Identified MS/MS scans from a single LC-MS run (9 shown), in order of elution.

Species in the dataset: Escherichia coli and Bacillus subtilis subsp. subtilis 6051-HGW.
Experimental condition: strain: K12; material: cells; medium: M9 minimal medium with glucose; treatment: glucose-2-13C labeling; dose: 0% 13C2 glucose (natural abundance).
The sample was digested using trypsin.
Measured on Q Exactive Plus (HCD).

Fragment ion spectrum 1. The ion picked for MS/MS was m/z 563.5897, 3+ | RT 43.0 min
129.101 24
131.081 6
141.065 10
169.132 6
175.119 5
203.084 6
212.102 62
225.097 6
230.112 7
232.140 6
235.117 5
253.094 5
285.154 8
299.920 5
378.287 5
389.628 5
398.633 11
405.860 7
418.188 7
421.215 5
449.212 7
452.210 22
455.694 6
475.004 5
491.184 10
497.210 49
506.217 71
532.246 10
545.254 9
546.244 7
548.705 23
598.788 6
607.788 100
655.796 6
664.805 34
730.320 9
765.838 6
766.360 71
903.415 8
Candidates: {"GTAMNPVDHPHGGGEGR": "99%"}
Matched peaks: 131.081 is a2+; 141.065 is b2-H2O+; 175.119 is y1+; 203.084 is AM internal; 212.102 is b3-H2O+; 225.097 is DH-CO internal; 230.112 is b3+; 232.140 is y2+; 235.117 is HP internal; 253.094 is DH internal; 449.212 is PVDH internal; 452.210 is y9++; 532.246 is y6+; 598.788 is y12-H2O++; 607.788 is y12++; 655.796 is b14-H2O++; 664.805 is b14++; 730.320 is y14++; 765.838 is y15++; 766.360 is y8+; 903.415 is y9+

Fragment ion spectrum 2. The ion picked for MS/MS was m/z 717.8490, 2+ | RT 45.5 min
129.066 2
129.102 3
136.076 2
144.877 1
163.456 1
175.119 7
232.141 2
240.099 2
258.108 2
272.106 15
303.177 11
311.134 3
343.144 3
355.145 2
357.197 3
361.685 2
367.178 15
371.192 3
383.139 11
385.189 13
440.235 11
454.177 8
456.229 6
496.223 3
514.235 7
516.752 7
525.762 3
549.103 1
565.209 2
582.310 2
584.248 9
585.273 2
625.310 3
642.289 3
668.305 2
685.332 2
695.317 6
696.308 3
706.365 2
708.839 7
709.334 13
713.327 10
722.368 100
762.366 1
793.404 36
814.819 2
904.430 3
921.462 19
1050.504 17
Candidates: {"ARM(+15.99)TVFASDGHAR": "90%"}
Matched peaks: 175.119 is y1+; 361.685 is b6++; 440.235 is y4+; 642.289 is y6+; 695.317 is y7-H2O+; 696.308 is y7-NH3+; 708.839 is p-H2O++; 709.334 is p-NH3++; 713.327 is y7+; 722.368 is b6+; 793.404 is b7+

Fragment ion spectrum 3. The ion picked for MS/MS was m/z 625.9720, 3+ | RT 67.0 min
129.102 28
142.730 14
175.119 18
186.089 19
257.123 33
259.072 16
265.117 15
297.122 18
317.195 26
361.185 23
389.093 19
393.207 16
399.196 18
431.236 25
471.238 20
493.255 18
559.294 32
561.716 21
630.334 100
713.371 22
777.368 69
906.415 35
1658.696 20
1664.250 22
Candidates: {"AANAGGVATSGLEM(+15.99)AQNAAR": "90%"}
Matched peaks: 175.119 is y1+; 186.089 is AN internal; 257.123 is b3+; 317.195 is y3+; 431.236 is y4+; 559.294 is y5+; 630.334 is y6+; 713.371 is b9+; 777.368 is y7+; 906.415 is y8+

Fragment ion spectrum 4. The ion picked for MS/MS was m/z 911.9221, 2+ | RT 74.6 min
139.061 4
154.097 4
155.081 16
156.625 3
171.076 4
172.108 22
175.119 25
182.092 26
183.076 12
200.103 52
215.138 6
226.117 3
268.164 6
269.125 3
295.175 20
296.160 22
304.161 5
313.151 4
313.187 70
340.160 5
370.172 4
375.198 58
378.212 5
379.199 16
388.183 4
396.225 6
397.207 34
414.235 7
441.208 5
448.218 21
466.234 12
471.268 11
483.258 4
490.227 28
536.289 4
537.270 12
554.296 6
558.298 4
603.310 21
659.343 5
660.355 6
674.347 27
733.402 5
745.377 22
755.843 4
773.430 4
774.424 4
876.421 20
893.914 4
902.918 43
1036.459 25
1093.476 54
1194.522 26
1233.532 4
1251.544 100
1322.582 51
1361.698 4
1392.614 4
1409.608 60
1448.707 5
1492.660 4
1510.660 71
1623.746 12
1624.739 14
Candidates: {"QAITSAGTGC(+57.02)MAALDAER": "99%"}
Matched peaks: 172.108 is a2+; 175.119 is y1+; 182.092 is b2-H2O+; 183.076 is b2-NH3+; 200.103 is b2+; 215.138 is IT internal; 295.175 is b3-H2O+; 296.160 is b3-NH3+; 304.161 is y2+; 313.187 is b3+; 375.198 is y3+; 396.225 is b4-H2O+; 397.207 is b4-NH3+; 414.235 is b4+; 483.258 is b5-H2O+; 490.227 is y4+; 554.296 is b6-H2O+; 603.310 is y5+; 674.347 is y6+; 745.377 is y7+; 876.421 is y8+; 902.918 is p-H2O++; 1036.459 is y9+; 1093.476 is y10+; 1194.522 is y11+; 1233.532 is y12-H2O+; 1251.544 is y12+; 1322.582 is y13+; 1409.608 is y14+; 1492.660 is y15-H2O+; 1510.660 is y15+; 1623.746 is y16+; 1624.739 is y16+ isotope

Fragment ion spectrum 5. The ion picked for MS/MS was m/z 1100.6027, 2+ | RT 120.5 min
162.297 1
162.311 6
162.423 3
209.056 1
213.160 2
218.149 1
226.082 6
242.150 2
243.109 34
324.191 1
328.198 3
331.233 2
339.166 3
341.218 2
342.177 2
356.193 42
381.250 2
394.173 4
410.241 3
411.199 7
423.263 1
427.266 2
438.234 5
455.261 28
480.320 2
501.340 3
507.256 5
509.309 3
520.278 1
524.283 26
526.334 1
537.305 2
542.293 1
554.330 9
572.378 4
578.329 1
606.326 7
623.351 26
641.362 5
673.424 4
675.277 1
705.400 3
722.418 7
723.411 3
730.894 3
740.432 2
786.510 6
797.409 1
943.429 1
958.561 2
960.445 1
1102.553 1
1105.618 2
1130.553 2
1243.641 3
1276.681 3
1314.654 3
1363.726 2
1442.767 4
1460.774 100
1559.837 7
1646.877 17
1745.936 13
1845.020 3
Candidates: {"NQLVVSVPSGNFGDLTAGLLAK": "99%"}
Matched peaks: 213.160 is LV internal; 218.149 is y2+; 226.082 is b2-NH3+; 242.150 is QL internal; 243.109 is b2+; 328.198 is a3+; 331.233 is y3+; 339.166 is b3-NH3+; 341.218 is QLV internal; 356.193 is b3+; 427.266 is a4+; 438.234 is b4-NH3+; 455.261 is b4+; 501.340 is y5+; 526.334 is a5+; 537.305 is b5-NH3+; 554.330 is b5+; 572.378 is y6+; 623.351 is b6-H2O+; 641.362 is b6+; 673.424 is y7+; 722.418 is b7-H2O+; 723.411 is b7-NH3+; 730.894 is y15++; 740.432 is b7+; 786.510 is y8+; 958.561 is y10+; 1105.618 is y11+; 1276.681 is y13+; 1363.726 is y14+; 1442.767 is y15-H2O+; 1460.774 is y15+; 1559.837 is y16+; 1646.877 is y17+; 1745.936 is y18+; 1845.020 is y19+

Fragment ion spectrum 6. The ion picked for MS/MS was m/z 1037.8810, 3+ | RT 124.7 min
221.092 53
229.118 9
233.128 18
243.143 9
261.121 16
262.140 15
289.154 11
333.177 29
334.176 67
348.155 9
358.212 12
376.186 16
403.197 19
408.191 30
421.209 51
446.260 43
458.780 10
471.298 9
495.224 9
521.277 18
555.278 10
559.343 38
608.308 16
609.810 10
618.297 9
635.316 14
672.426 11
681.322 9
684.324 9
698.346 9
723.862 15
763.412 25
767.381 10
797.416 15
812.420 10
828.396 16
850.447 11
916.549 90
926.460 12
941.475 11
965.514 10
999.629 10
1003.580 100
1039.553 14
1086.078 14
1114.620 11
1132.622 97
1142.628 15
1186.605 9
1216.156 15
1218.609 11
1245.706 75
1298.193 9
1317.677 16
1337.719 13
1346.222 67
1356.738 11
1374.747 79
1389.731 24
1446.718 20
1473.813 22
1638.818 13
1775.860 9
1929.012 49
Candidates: {"GYLSPYFINKPETGAVELESPFILLADK": "99%"}
Matched peaks: 221.092 is b2+; 229.118 is VE internal; 233.128 is PY-CO internal; 243.143 is NK internal; 261.121 is PY internal; 262.140 is y2+; 333.177 is y3+; 334.176 is b3+; 348.155 is SPY internal; 358.212 is PFI internal; 403.197 is b4-H2O+; 408.191 is PYF internal; 421.209 is b4+; 446.260 is y4+; 458.780 is y8++; 471.298 is PFIL internal; 495.224 is SPYF internal; 521.277 is PYFI internal; 555.278 is PETGAV internal; 559.343 is y5+; 635.316 is PYFIN internal; 672.426 is y6+; 681.322 is b6+; 763.412 is PYFINK internal; 828.396 is b7+; 916.549 is y8+; 941.475 is b8+; 1003.580 is y9+; 1086.078 is y20++; 1114.620 is y10-H2O+; 1132.622 is y10+; 1142.628 is y21++; 1216.156 is y22++; 1245.706 is y11+; 1346.222 is y24++; 1356.738 is y12-H2O+; 1374.747 is y12+; 1389.731 is y25++; 1473.813 is y13+; 1638.818 is b15+; 1929.012 is y18+

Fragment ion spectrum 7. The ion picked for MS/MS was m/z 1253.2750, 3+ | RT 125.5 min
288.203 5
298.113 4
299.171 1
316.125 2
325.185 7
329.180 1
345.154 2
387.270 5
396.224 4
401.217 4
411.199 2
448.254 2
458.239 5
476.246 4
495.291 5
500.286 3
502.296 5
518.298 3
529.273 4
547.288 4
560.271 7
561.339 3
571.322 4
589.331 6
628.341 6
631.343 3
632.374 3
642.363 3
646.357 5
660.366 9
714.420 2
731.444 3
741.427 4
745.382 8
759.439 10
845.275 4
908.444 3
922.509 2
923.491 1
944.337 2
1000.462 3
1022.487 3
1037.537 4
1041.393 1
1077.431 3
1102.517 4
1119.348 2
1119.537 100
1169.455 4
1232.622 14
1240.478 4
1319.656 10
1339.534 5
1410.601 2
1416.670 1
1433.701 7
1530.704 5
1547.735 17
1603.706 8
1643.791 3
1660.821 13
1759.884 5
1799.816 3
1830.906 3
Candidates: {"AGISFLAVYDGSC(+57.02)FDPVQAVINNSLPNYNEDVLR": "99%"}
Matched peaks: 288.203 is y2+; 298.113 is NNS-H2O internal; 299.171 is VQA internal; 316.125 is NNS internal; 325.185 is PVQ internal; 329.180 is b4+; 387.270 is y3+; 396.224 is PVQA internal; 448.254 is a5+; 458.239 is b5-H2O+; 476.246 is b5+; 495.291 is PVQAV internal; 502.296 is y4+; 560.271 is y9++; 561.339 is a6+; 571.322 is b6-H2O+; 589.331 is b6+; 631.343 is y5+; 632.374 is a7+; 642.363 is b7-H2O+; 660.366 is b7+; 731.444 is a8+; 741.427 is b8-H2O+; 745.382 is y6+; 759.439 is b8+; 908.444 is y7+; 922.509 is b9+; 1022.487 is y8+; 1037.537 is b10+; 1102.517 is y9-NH3+; 1119.537 is y9+; 1232.622 is y10+; 1319.656 is y11+; 1416.670 is y12-NH3+; 1433.701 is y12+; 1530.704 is y13-NH3+; 1547.735 is y13+; 1603.706 is b15+; 1643.791 is y14-NH3+; 1660.821 is y14+; 1759.884 is y15+; 1799.816 is b17+; 1830.906 is y16+

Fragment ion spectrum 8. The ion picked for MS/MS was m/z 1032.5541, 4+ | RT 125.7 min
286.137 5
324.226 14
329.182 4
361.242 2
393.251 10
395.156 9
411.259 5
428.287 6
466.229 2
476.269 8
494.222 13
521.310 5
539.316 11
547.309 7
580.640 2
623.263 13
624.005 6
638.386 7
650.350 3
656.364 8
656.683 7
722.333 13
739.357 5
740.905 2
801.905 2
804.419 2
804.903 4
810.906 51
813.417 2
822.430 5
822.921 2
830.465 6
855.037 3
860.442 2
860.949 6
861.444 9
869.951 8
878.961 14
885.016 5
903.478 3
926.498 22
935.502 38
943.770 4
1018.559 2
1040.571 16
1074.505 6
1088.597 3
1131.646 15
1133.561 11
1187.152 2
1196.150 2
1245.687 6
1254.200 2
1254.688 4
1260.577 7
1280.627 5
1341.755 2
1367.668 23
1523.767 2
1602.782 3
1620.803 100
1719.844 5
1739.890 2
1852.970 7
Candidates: {"QPGEVEVPVIGGHSGVTILPLLSQVPGVSFTEQEVADLTK": "90%"}
Matched peaks: 286.137 is GEV internal; 324.226 is ILP internal; 329.182 is LSQ internal; 361.242 is y3+; 395.156 is b4-NH3+; 411.259 is PLLS internal; 476.269 is y4+; 494.222 is b5-NH3+; 539.316 is PLLSQ internal; 547.309 is y5+; 623.263 is b6-NH3+; 638.386 is PLLSQV internal; 722.333 is b7-NH3+; 739.357 is b7+; 801.905 is y15-H2O++; 810.906 is y15++; 813.417 is b17-H2O++; 822.430 is b17++; 860.442 is y16++; 869.951 is b18-H2O++; 878.961 is b18++; 903.478 is y8+; 926.498 is b19-H2O++; 935.502 is b19++; 1040.571 is b21++; 1088.597 is b22-NH3++; 1133.561 is y10+; 1196.150 is b24-NH3++; 1245.687 is b25-NH3++; 1254.200 is b25++; 1280.627 is y11+; 1367.668 is y12+; 1523.767 is y14+; 1602.782 is y15-H2O+; 1620.803 is y15+; 1739.890 is b18-NH3+; 1852.970 is b19-NH3+

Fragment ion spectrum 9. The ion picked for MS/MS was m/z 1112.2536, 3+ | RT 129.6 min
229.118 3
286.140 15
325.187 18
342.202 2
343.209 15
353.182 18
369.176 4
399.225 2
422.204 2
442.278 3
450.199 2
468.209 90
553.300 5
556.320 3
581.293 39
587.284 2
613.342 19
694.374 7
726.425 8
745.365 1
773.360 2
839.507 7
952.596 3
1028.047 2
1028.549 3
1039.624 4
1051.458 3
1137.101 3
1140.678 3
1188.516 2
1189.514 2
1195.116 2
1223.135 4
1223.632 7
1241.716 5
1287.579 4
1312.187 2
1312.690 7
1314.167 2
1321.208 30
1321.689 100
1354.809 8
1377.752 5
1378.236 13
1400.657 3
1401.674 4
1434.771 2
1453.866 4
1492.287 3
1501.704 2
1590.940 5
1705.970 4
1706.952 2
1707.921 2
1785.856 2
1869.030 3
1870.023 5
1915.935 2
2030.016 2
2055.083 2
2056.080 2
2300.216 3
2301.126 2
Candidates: {"(-17.03)-QAGIDLLPVGDFAWYDHVLTTSLLLGNVPAR": "99%"}
Matched peaks: 229.118 is ID internal; 286.140 is GID internal; 325.187 is a4+; 342.202 is IDL internal; 343.209 is y3+; 353.182 is b4+; 369.176 is PVGD internal; 399.225 is GIDL internal; 442.278 is y4+; 450.199 is b5-H2O+; 468.209 is b5+; 553.300 is a6+; 556.320 is y5+; 581.293 is b6+; 587.284 is PVGDFA internal; 613.342 is y6+; 694.374 is b7+; 726.425 is y7+; 839.507 is y8+; 952.596 is y9+; 1028.047 is y18++; 1028.549 is y18++ isotope; 1039.624 is y10+; 1137.101 is y20++; 1140.678 is y11+; 1223.135 is y22++; 1223.632 is y22++ isotope; 1241.716 is y12+; 1312.187 is y24-H2O++; 1312.690 is y24-NH3++; 1321.208 is y24++; 1354.809 is y13+; 1377.752 is y25++; 1453.866 is y14+; 1590.940 is y15+; 1705.970 is y16+; 1869.030 is y17+; 1870.023 is y17+ isotope; 2055.083 is y18+; 2056.080 is y18+ isotope